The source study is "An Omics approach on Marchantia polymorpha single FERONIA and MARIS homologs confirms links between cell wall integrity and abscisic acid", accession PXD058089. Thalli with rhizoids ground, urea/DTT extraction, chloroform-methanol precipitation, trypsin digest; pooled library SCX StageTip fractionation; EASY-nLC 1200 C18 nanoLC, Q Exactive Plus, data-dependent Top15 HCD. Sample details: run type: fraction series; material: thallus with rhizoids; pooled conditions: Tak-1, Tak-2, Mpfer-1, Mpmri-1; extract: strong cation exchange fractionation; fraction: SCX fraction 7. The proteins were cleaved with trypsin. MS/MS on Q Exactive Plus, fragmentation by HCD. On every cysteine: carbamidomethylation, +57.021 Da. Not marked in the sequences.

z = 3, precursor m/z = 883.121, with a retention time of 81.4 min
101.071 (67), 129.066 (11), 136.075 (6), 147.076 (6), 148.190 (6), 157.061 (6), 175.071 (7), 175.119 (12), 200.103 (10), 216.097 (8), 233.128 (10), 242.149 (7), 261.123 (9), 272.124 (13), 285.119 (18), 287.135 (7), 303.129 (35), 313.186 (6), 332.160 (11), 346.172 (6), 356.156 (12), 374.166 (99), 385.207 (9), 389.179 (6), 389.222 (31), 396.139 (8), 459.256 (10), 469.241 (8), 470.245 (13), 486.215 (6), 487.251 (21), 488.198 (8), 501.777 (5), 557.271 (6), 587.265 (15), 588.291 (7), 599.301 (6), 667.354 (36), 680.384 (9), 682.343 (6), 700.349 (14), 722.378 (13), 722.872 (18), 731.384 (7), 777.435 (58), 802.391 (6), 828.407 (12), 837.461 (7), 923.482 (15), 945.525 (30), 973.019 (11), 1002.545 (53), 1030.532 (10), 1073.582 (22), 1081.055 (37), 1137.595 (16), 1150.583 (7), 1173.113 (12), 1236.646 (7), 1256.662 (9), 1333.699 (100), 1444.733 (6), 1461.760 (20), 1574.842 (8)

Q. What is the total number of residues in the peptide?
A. 26 residues.

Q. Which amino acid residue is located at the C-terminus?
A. R (arginine).

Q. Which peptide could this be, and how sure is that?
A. SSQAITDVGDVIQPYAGPAPPIGTHR (99%)

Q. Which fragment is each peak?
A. y1 175.119, y4 470.245, y6 680.384, y7 777.435, y7 2+ 389.222, y9 945.525, y10 1002.545, y10 2+ 501.777, y11 1073.582, y12 1236.646, y13 1333.699, y13 2+ 667.354, y14 1461.760, y14 2+ 731.384, y15 1574.842, y16 2+ 837.461, y18 2+ 923.482, y19 2+ 973.019, y20 2+ 1030.532, y21 2+ 1081.055, y22 2+ 1137.595, y23 2+ 1173.113, b2 175.071, b3 303.129, b4 374.166, b5 487.251, b8 802.391, y14-NH3 1444.733, y14-H2O 2+ 722.378, y14-NH3 2+ 722.872, b2-H2O 157.061, b3-H2O 285.119, b4-H2O 356.156, b5-H2O 469.241, a2 147.076, a4 346.172, a5 459.256, AG internal 129.066, QA internal 200.103, SQ internal 216.097, PY-CO internal 233.128, IQ internal 242.149, PY internal 261.123, DVG internal 272.124, SQA internal 287.135, QAI internal 313.186, PYA internal 332.160, GDVI internal 385.207, QPY internal 389.179, PYAGPA internal 557.271, imm(Q) 101.071, imm(Y) 136.075

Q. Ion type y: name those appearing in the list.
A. y1, y4, y6, y7, y9, y10, y11, y12, y13, y14, y15, y16, y18, y19, y20, y21, y22 and y23.

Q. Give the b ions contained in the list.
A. b2, b3, b4, b5 and b8.

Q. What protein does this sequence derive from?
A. Uncharacterized protein (Mp_1g05700, A0AAF6ALW8), residues 155 to 180; the same sequence is also encoded elsewhere (other genes: 1).

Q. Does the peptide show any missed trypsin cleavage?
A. None were missed.